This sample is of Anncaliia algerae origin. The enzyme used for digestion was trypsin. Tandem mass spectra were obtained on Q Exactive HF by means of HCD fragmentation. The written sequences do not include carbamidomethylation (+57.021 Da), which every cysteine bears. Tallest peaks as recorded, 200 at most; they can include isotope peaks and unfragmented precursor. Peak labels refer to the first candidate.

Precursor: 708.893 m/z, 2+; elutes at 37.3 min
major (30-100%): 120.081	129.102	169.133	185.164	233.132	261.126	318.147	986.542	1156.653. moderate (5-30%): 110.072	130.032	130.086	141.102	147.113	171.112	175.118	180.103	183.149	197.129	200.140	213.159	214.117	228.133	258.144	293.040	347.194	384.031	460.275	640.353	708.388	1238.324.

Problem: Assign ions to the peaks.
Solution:
ion	m/z
a2	233.132
b2	261.126
y1-H2O	129.102
y11	1156.653
b3	318.147
y9	986.542
y3	347.194
y1-NH3	130.086
y1	147.113
b2-CH4SO	197.129
y2-H2O	258.144
internal GLG	228.133
y4	460.275
internal LG	171.112

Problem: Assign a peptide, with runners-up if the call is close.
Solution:
* M[Oxidation]LGLGDLQLLAEK - confident, 99%

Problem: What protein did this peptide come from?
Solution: Signal recognition particle 54 kDa protein homolog (H312_03017, A0A059EY24), residues 107 to 119.

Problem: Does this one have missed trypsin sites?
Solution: Zero.